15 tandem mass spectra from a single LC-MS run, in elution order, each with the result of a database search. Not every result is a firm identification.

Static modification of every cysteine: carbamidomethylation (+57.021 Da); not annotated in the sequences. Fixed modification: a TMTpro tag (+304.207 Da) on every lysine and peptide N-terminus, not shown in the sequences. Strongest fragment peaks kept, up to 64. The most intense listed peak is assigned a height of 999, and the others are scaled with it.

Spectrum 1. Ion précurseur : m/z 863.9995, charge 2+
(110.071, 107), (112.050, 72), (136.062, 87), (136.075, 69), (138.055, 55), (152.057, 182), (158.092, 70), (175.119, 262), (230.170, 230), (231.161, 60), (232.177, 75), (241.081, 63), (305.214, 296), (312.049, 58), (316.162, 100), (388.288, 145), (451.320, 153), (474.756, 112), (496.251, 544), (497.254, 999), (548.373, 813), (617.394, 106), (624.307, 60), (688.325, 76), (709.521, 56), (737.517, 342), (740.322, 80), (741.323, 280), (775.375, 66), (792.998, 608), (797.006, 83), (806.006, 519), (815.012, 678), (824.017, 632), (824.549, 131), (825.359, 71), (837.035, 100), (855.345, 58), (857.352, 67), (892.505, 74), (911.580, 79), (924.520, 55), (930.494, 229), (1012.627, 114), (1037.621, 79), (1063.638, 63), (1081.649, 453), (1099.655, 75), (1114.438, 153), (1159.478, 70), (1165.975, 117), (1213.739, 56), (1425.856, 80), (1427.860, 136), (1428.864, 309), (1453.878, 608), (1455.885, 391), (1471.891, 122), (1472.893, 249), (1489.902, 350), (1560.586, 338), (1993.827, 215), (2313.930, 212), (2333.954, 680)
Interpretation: KSSTS[Phospho]PK
Match probability: 99%
Identified fragments:
- intact tag, 305.214
- y1+, 451.320
- y2+, 548.373
- y3-H3PO4+, 617.394
- a1+, 709.521
- b1+, 737.517
- parent-H3PO4++, 815.012
- b2+, 824.549
- y6-H3PO4+, 892.505
- b3+, 911.580
- b4+, 1012.627
- b5-H3PO4+, 1081.649

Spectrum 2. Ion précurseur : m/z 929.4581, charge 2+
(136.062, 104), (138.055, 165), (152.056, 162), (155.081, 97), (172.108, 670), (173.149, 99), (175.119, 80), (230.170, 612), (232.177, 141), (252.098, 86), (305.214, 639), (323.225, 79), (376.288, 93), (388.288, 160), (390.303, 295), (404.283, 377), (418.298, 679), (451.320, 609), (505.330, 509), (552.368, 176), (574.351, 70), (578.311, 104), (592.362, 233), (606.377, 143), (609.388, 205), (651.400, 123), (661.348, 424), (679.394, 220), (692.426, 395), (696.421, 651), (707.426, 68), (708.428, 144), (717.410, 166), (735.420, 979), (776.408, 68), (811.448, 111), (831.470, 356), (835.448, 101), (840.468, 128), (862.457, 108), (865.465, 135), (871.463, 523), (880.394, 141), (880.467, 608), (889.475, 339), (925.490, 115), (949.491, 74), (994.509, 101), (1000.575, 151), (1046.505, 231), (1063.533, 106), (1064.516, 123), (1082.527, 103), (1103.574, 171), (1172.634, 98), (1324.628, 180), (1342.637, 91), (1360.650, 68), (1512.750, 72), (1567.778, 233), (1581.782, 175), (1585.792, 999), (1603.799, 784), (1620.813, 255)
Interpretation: LSSSSS[Phospho]NDSGTK
Match probability: 65%
Other contenders: LSSSS[Phospho]SNDSGTK (30%)
Localization is not certain.
Taxon: Mus musculus
Identified fragments (best match):
- intact tag, 305.214
- a1+, 390.303
- b1+, 418.298
- y1+, 451.320
- b2+, 505.330
- y2+, 552.368
- b3-H2O+, 574.351
- b3+, 592.362
- y3+, 609.388
- a4+, 651.400
- b4+, 679.394
- y4+, 696.421
- y5+, 811.448
- b6-H3PO4+, 835.448
- parent-H3PO4++, 880.467
- y6+, 925.490
- b7-H3PO4+, 949.491
- y7-H3PO4+, 994.509
- b8-H3PO4+, 1064.516
- y11-H3PO4+, 1342.637

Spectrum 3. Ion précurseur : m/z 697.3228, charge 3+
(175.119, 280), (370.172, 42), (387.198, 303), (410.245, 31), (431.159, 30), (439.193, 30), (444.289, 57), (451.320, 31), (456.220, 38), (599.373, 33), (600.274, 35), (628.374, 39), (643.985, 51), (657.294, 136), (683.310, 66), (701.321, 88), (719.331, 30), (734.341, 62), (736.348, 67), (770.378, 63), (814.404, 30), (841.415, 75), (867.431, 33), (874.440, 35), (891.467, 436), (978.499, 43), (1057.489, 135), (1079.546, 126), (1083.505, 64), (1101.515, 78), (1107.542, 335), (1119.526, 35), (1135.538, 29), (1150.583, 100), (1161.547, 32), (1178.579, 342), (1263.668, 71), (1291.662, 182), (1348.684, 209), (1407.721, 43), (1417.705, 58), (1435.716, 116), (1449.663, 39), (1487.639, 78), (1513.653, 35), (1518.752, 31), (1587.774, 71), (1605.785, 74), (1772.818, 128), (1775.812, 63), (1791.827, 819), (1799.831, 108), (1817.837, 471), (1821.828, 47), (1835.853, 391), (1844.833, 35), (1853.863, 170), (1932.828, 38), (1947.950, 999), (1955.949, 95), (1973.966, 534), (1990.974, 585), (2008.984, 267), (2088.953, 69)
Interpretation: RPSMDSEALGSTS[Phospho]PDR
Match probability: 90%
Other contenders: RPSMDSEALGST[Phospho]SPDR (5%)
Localization is not certain.
Taxon: Mus musculus
Identified fragments (best match):
- y1+, 175.119
- y3-NH3+, 370.172
- y3+, 387.198
- internal PSMD, 431.159
- y4-H3PO4+, 456.220
- b3-NH3+, 628.374
- y7-H3PO4+, 701.321
- y8-H3PO4+, 814.404
- b5-NH3+, 874.440
- b5+, 891.467
- b6+, 978.499
- a7+, 1079.546
- y11-H3PO4+, 1101.515
- b7+, 1107.542
- a8+, 1150.583
- b8-NH3+, 1161.547
- b8+, 1178.579
- a9+, 1263.668
- b9+, 1291.662
- b10+, 1348.684
- a11+, 1407.721
- b11-H2O+, 1417.705
- b11+, 1435.716
- b12-H2O+, 1518.752
- b13-H3PO4+, 1605.785

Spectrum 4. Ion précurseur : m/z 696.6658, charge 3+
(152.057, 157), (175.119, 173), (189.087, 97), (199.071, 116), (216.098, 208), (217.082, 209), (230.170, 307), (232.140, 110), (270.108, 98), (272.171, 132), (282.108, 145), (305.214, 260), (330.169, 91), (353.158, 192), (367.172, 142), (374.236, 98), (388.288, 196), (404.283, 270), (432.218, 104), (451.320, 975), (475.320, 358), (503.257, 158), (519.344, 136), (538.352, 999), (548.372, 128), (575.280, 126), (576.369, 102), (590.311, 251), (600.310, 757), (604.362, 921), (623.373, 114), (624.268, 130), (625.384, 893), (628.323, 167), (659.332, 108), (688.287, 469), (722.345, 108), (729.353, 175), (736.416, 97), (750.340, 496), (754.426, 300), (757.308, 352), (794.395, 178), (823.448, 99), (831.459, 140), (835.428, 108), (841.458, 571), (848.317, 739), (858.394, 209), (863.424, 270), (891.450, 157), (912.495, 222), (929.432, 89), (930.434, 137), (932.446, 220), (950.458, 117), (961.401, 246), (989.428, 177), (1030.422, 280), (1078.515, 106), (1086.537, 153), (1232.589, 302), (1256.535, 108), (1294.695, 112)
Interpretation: S[Phospho]SECLSQASESSK
Match probability: 75%
Other contenders: SS[Phospho]ECLSQASESSK (25%)
Localization is not certain.
Taxon: Mus musculus
Identified fragments (best match):
- internal SE-CO, 189.087
- internal SE-H2O, 199.071
- internal SQ, 216.098
- internal SE, 217.082
- intact tag, 305.214
- y1+, 451.320
- y2+, 538.352
- b3-H3PO4+, 590.311
- y3+, 625.384
- b3+, 688.287
- y4-H2O+, 736.416
- b4-H3PO4+, 750.340
- y4+, 754.426
- y5-H2O+, 823.448
- y5+, 841.458
- b4+, 848.317
- b5-H3PO4+, 863.424
- y6+, 912.495
- b6-H3PO4+, 950.458
- b5+, 961.401
- b6-H2O+, 1030.422
- b7-H3PO4+, 1078.515

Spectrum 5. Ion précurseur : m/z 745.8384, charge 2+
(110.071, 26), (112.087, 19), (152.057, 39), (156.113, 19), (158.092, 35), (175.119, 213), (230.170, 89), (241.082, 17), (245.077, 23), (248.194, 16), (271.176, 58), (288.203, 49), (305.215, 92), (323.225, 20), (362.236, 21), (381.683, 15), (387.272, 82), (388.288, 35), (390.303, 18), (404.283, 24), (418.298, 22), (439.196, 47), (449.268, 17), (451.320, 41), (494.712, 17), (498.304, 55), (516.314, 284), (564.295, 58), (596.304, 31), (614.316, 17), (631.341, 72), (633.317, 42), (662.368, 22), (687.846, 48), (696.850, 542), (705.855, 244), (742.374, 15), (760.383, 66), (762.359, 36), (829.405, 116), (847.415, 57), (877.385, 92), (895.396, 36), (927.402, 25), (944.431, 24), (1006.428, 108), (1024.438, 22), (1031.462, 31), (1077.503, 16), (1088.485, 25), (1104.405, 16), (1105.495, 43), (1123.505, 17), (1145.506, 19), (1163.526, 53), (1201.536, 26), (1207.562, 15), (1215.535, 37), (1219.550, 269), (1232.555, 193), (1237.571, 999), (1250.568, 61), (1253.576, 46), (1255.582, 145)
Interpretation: GSDS[Phospho]EDEVLR
Match probability: 99%
Taxon: Mus musculus
Identified fragments:
- imm R-NH3, 112.087
- y1-NH3+, 158.092
- y1+, 175.119
- internal ED, 245.077
- y2-NH3+, 271.176
- y2+, 288.203
- intact tag, 305.215
- b1+, 362.236
- y3+, 387.272
- b2+, 449.268
- y4-H2O+, 498.304
- y4+, 516.314
- b3+, 564.295
- y5-NH3+, 614.316
- y5+, 631.341
- b4-H3PO4+, 633.317
- parent-H3PO4++, 696.850
- y6-H2O+, 742.374
- y6+, 760.383
- b5-H3PO4+, 762.359
- y7-H3PO4+, 829.405
- b6-H3PO4+, 877.385
- y8-H3PO4+, 944.431
- b7-H3PO4+, 1006.428
- y9-H3PO4+, 1031.462
- b7+, 1104.405
- b8-H3PO4+, 1105.495

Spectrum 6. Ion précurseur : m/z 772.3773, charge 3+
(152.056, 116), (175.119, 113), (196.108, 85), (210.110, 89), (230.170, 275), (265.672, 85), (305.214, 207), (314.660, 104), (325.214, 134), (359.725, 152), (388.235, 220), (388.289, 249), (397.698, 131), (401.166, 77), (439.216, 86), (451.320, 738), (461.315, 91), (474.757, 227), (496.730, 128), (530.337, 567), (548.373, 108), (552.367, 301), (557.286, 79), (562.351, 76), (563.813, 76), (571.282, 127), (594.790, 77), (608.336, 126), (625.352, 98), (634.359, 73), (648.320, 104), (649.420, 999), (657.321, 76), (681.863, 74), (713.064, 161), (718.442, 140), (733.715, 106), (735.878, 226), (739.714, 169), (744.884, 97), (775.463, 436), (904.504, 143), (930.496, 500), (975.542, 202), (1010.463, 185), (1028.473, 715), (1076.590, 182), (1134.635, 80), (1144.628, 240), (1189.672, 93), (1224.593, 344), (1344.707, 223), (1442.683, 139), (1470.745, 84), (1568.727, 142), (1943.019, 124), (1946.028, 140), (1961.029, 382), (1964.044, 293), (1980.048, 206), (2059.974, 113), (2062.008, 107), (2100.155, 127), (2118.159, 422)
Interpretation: RS[Phospho]PSTDITAEGS[Phospho]PTK
Match probability: 99%
Taxon: Mus musculus
Identified fragments:
- b2-H3PO4++, 265.672
- intact tag, 305.214
- b2++, 314.660
- y3++, 325.214
- y4-H3PO4++, 359.725
- y5-H3PO4++, 388.235
- b4-H2O++, 397.698
- internal PSTD, 401.166
- y1+, 451.320
- b1+, 461.315
- b2-H3PO4+, 530.337
- y2+, 552.367
- b7++, 571.282
- b9-H3PO4++, 608.336
- b9-H2O++, 648.320
- y3+, 649.420
- b9++, 657.321
- y4-H3PO4+, 718.442
- parent-H3PO4+++, 739.714
- y5-H3PO4+, 775.463
- y6-H3PO4+, 904.504
- b6-H3PO4+, 930.496
- y7-H3PO4+, 975.542
- b6-H2O+, 1010.463
- b6+, 1028.473
- y8-H3PO4+, 1076.590
- b8-H3PO4+, 1144.628
- y9-H3PO4+, 1189.672
- b8-H2O+, 1224.593
- b10-H3PO4+, 1344.707
- b10+, 1442.683
- b12-H3PO4+, 1568.727

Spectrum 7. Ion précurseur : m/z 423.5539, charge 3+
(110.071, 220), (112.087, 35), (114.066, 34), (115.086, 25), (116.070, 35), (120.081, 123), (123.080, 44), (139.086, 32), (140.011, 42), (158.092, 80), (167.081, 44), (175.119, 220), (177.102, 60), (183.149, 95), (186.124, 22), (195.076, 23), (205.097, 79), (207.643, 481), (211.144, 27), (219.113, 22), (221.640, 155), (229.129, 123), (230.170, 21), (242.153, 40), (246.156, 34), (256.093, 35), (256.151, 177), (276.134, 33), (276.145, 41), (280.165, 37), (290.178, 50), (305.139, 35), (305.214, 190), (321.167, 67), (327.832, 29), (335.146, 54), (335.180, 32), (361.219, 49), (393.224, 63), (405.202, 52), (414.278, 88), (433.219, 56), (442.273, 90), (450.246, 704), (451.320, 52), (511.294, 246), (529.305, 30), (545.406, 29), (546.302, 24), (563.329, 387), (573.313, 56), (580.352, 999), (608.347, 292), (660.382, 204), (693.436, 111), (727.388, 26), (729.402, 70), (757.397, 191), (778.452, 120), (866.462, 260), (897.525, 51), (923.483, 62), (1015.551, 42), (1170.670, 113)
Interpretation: HS[Phospho]PLGFAR
Match probability: 99%
Taxon: Mus musculus
Identified fragments:
- imm H, 110.071
- imm R-NH3, 112.087
- imm F, 120.081
- y1-NH3+, 158.092
- y1+, 175.119
- internal GF-CO, 177.102
- internal PL-CO, 183.149
- internal GF, 205.097
- internal PL, 211.144
- internal FA, 219.113
- b1++, 221.640
- y2-NH3+, 229.129
- y2+, 246.156
- b2-H3PO4++, 256.151
- internal GFA, 276.134
- b2++, 305.139
- intact tag, 305.214
- b4-H3PO4++, 361.219
- y3+, 393.224
- a1+, 414.278
- y4-NH3+, 433.219
- b1+, 442.273
- y4+, 450.246
- b2-H3PO4+, 511.294
- y5-NH3+, 546.302
- y5+, 563.329
- b3-H3PO4+, 608.347
- y6+, 660.382
- y7-H3PO4+, 729.402
- b5-H3PO4+, 778.452

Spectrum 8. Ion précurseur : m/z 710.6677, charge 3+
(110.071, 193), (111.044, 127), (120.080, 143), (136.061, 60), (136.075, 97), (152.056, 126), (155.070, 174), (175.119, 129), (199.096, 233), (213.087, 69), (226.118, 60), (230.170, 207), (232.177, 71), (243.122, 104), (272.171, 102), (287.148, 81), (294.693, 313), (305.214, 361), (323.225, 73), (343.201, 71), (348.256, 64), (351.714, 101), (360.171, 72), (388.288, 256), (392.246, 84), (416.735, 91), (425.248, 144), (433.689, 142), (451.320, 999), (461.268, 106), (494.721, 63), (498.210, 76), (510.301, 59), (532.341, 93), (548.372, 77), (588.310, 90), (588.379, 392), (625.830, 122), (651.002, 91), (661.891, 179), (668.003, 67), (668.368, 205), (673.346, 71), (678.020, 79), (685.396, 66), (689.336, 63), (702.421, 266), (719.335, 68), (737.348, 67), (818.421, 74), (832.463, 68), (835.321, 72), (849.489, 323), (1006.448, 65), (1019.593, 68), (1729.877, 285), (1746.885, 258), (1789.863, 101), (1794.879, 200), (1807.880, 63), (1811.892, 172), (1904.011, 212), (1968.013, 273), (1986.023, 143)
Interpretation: SS[Phospho]M[Oxidation]EM[Oxidation]EGIFNHK
Match probability: 98%
Taxon: Mus musculus
Identified fragments:
- imm H, 110.071
- imm F, 120.080
- y2++, 294.693
- intact tag, 305.214
- y3-NH3++, 343.201
- y3++, 351.714
- b1+, 392.246
- y4-NH3++, 416.735
- y4++, 425.248
- y1+, 451.320
- b2-H3PO4+, 461.268
- y6++, 510.301
- y2+, 588.379
- y3-NH3+, 685.396
- parent-CH4SO+++, 689.336
- y3+, 702.421
- b4-H3PO4+, 737.348
- y4-NH3+, 832.463
- b4+, 835.321
- y4+, 849.489
- y6+, 1019.593

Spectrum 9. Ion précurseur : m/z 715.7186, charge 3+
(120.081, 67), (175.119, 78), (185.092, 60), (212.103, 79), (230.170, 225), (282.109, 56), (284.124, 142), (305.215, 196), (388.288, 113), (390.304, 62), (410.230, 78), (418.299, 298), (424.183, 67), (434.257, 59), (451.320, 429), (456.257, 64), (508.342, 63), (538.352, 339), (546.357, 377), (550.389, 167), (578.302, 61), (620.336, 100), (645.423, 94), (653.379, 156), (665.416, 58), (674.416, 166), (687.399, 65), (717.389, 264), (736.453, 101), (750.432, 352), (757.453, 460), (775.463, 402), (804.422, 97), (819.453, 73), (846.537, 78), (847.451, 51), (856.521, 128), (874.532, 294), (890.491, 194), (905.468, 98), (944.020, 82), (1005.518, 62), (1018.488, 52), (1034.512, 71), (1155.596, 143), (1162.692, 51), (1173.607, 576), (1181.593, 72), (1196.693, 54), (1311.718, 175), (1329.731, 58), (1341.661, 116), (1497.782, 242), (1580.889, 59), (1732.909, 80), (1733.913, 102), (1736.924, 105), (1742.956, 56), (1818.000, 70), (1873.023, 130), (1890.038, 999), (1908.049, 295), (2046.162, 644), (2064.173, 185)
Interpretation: EKGGFS[Phospho]DADVK
Match probability: 90%
Taxon: Mus musculus
Identified fragments:
- imm F, 120.081
- intact tag, 305.215
- b1+, 434.257
- y1+, 451.320
- y2+, 550.389
- y3+, 665.416
- y4+, 736.453
- y10-H2O++, 847.451
- b6-H3PO4+, 1196.693
- b7-H3PO4+, 1311.718
- b9-H3PO4+, 1497.782

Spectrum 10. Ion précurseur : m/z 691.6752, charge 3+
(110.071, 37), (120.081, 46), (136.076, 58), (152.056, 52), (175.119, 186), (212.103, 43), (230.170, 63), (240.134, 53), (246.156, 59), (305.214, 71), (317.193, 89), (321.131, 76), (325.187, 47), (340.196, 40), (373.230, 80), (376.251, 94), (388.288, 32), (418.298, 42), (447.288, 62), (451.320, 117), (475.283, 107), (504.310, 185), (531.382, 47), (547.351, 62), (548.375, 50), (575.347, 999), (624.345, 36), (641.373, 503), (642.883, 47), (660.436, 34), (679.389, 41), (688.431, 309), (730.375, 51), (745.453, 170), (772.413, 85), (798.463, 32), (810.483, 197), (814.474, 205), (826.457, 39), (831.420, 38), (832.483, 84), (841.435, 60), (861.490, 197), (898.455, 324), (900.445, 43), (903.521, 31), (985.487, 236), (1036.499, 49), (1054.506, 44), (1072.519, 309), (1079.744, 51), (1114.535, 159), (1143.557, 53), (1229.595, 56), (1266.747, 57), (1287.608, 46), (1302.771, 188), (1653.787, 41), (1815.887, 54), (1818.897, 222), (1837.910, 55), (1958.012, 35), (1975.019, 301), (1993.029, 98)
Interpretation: AAGALGSASSGS[Phospho]MPNLAAR
Match probability: 98%
Taxon: Mus musculus
Identified fragments:
- y1+, 175.119
- internal PN, 212.103
- y2+, 246.156
- intact tag, 305.214
- y3+, 317.193
- internal PNL, 325.187
- b1+, 376.251
- b2+, 447.288
- b3+, 504.310
- a4+, 547.351
- b4+, 575.347
- y6-NH3+, 624.345
- y6+, 641.373
- a5+, 660.436
- b5+, 688.431
- b6+, 745.453
- y7+, 772.413
- b7-H2O+, 814.474
- b7+, 832.483
- y8-H3PO4+, 841.435
- y9-H3PO4+, 898.455
- b8+, 903.521
- y10-H3PO4+, 985.487
- y11-H3PO4+, 1072.519
- y12-H3PO4+, 1143.557
- y14-H3PO4+, 1287.608

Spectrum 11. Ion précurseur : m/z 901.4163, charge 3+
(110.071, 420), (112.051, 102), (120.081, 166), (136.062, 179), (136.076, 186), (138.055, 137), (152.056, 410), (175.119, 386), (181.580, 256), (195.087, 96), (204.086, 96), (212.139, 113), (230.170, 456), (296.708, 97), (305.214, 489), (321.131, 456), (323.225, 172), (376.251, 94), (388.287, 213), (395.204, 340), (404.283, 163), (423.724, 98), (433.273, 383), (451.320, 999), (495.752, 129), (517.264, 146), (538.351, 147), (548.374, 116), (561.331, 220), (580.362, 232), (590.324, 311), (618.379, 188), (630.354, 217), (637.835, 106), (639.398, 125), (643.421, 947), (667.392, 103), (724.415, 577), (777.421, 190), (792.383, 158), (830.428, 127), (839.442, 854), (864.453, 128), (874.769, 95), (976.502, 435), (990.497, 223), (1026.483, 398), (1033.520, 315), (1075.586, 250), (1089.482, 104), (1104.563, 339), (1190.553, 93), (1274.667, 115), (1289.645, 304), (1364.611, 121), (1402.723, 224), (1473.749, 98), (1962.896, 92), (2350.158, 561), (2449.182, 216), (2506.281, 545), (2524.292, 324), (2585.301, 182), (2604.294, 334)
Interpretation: QQS[Phospho]FSGS[Phospho]LEGLAGHDGSEK
Match probability: 80%
Other contenders: QQSFS[Phospho]GS[Phospho]LEGLAGHDGSEK (15%)
Localization is not certain.
Taxon: Mus musculus
Identified fragments (best match):
- imm H, 110.071
- imm F, 120.081
- intact tag, 305.214
- b1+, 433.273
- y1+, 451.320
- y7++, 517.264
- b2+, 561.331
- y2+, 580.362
- b3-H3PO4+, 630.354
- y10++, 637.835
- y3+, 667.392
- y4+, 724.415
- b4-H3PO4+, 777.421
- y5+, 839.442
- b5-H3PO4+, 864.453
- y6+, 976.502
- y7+, 1033.520
- y8+, 1104.563
- y10+, 1274.667

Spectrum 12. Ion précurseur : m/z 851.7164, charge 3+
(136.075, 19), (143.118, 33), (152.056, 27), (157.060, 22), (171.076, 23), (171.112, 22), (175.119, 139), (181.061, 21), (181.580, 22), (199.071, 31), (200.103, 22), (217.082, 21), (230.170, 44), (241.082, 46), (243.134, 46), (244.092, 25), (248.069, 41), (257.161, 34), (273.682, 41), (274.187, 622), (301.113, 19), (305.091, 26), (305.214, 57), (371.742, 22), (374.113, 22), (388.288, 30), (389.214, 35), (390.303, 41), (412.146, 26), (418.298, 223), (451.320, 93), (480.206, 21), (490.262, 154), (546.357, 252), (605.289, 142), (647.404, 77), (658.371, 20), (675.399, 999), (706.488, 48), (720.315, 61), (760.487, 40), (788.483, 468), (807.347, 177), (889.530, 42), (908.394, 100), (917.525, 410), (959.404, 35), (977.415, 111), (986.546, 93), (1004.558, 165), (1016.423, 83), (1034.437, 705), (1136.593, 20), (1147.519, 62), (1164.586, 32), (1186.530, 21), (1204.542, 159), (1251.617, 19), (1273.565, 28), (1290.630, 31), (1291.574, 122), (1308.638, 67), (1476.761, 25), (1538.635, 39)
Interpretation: LQELESCSGLGS[Phospho]TSDDTDVR
Match probability: 98%
Taxon: Mus musculus
Identified fragments:
- internal GL-CO, 143.118
- internal GL, 171.112
- y1+, 175.119
- internal ES-H2O, 199.071
- internal ES, 217.082
- internal EL, 243.134
- internal SC, 248.069
- y2-NH3+, 257.161
- y2+, 274.187
- internal CSG, 305.091
- intact tag, 305.214
- y3+, 389.214
- a1+, 390.303
- b1+, 418.298
- y4+, 490.262
- b2+, 546.357
- y5+, 605.289
- a3+, 647.404
- b3-NH3+, 658.371
- b3+, 675.399
- y6+, 720.315
- a4+, 760.487
- b4+, 788.483
- y7+, 807.347
- a5+, 889.530
- y8+, 908.394
- b5+, 917.525
- y9-H3PO4+, 977.415
- b6-H2O+, 986.546
- b6+, 1004.558
- y10-H3PO4+, 1034.437
- a7+, 1136.593
- y11-H3PO4+, 1147.519
- b7+, 1164.586
- y12-H3PO4+, 1204.542
- b8+, 1251.617
- b9-H2O+, 1290.630
- y13-H3PO4+, 1291.574
- b9+, 1308.638
- y15-H3PO4+, 1538.635

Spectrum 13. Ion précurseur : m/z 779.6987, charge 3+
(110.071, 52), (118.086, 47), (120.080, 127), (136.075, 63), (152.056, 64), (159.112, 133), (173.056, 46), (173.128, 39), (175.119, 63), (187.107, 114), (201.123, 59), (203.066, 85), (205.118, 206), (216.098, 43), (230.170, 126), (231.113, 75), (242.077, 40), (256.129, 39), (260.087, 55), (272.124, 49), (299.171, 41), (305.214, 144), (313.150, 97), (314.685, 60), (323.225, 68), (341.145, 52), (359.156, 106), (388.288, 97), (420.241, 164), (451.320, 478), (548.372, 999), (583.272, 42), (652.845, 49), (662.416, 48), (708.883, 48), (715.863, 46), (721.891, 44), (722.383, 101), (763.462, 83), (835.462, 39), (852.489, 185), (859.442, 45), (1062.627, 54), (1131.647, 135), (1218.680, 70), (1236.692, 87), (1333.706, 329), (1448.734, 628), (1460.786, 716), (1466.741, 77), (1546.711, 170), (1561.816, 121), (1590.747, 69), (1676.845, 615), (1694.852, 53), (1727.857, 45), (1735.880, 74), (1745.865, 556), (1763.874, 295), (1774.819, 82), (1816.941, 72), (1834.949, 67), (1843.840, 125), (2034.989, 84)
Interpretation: DLYRPLS[Phospho]SDDLDSVGDSV
Match probability: 60%
Other contenders: DLYRPLSS[Phospho]DDLDSVGDSV (35%)
Localization is not certain.
Taxon: Mus musculus
Identified fragments (best match):
- y1+, 118.086
- imm Y, 136.075
- y2-H2O+, 187.107
- y2+, 205.118
- internal GDS-H2O, 242.077
- internal GDS, 260.087
- internal VGD, 272.124
- intact tag, 305.214
- y4-H2O+, 359.156
- b1+, 420.241
- b4-NH3+, 835.462
- b4+, 852.489
- b6+, 1062.627
- b7-H3PO4+, 1131.647
- b8-H3PO4+, 1218.680
- b9-H3PO4+, 1333.706
- b10-H3PO4+, 1448.734
- b10+, 1546.711
- b11-H3PO4+, 1561.816
- b12-H3PO4+, 1676.845
- b13-H3PO4+, 1763.874
- b12+, 1774.819
- b13-H2O+, 1843.840
- b16-H3PO4+, 2034.989

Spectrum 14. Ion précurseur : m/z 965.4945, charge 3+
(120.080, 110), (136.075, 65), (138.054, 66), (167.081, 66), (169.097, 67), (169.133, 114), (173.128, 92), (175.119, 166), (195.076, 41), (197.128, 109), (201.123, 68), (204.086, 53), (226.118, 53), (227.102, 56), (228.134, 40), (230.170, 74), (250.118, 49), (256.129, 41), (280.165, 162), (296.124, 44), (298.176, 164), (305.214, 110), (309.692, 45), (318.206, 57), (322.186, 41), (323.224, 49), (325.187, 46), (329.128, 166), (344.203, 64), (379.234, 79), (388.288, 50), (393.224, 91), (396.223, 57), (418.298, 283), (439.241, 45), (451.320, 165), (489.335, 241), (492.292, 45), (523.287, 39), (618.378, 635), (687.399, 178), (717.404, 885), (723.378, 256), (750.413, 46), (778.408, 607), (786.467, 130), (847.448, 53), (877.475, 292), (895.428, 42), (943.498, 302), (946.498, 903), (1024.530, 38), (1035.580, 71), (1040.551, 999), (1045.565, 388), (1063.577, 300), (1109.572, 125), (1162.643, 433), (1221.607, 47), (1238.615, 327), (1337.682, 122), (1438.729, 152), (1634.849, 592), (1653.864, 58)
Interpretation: LAECVSVVPVTVES[Phospho]PPEPGAVAFR
Match probability: 99%
Taxon: Mus musculus
Identified fragments:
- imm F, 120.080
- internal VP-CO, 169.133
- internal VT-CO, 173.128
- y1+, 175.119
- internal VP, 197.128
- internal VT, 201.123
- internal PGA, 226.118
- internal PE, 227.102
- internal GAV, 228.134
- internal PVT-H2O, 280.165
- internal PVT, 298.176
- intact tag, 305.214
- y2+, 322.186
- internal PGAV, 325.187
- y3+, 393.224
- internal PGAVA, 396.223
- b1+, 418.298
- b2+, 489.335
- y4+, 492.292
- b3+, 618.378
- y7+, 717.404
- a4+, 750.413
- b4+, 778.408
- b5+, 877.475
- y9+, 943.498
- b6-H2O+, 946.498
- a7+, 1035.580
- y10+, 1040.551
- b7-H2O+, 1045.565
- b7+, 1063.577
- y11-H3PO4+, 1109.572
- b8+, 1162.643
- y12-H3PO4+, 1238.615
- y13-H3PO4+, 1337.682
- y14-H3PO4+, 1438.729
- y16-H3PO4+, 1634.849

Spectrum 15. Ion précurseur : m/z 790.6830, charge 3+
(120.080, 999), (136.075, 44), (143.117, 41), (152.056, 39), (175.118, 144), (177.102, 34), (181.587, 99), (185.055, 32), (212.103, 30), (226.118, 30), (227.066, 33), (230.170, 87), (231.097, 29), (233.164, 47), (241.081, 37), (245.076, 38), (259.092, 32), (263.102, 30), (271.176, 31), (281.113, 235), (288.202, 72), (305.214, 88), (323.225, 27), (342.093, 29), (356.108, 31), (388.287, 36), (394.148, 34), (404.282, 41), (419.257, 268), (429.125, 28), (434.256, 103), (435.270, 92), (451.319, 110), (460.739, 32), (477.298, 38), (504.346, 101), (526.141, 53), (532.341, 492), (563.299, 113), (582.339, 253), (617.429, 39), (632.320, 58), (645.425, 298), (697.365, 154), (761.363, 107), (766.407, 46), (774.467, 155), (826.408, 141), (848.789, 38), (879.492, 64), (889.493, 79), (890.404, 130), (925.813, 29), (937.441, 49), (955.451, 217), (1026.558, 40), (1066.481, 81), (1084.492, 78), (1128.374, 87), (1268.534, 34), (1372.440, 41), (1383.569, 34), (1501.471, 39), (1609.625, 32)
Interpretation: NLLEDDS[Phospho]DEEEDFFLR
Match probability: 99%
Taxon: Mus musculus
Identified fragments:
- imm F, 120.080
- y1+, 175.118
- internal ED-H2O, 227.066
- internal EE-CO, 231.097
- internal EE-H2O, 241.081
- internal ED, 245.076
- internal EE, 259.092
- internal DF, 263.102
- y2-NH3+, 271.176
- y2+, 288.202
- intact tag, 305.214
- b1+, 419.257
- y3+, 435.270
- a2+, 504.346
- b2+, 532.341
- y4+, 582.339
- a3+, 617.429
- b3+, 645.425
- y5+, 697.365
- b4+, 774.467
- y6+, 826.408
- b5+, 889.493
- y7-H2O+, 937.441
- y7+, 955.451
- y8-H2O+, 1066.481
- y8+, 1084.492
- b8-H2O+, 1268.534
- y11-H3PO4+, 1383.569

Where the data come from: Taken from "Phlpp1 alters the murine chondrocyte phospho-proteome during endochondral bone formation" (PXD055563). The sample was prepared from Mus musculus. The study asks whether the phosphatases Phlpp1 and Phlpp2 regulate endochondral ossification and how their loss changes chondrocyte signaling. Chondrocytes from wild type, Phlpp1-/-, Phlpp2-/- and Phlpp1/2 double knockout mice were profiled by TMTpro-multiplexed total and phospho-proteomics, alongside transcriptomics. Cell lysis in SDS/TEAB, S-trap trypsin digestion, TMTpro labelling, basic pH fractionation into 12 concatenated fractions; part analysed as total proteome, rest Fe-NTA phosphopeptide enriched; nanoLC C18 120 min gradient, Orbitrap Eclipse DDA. Sample conditions: material: chondrocytes; extract: phosphopeptide enriched (Fe-NTA); fraction: 10. Peptides were produced with trypsin as the protease.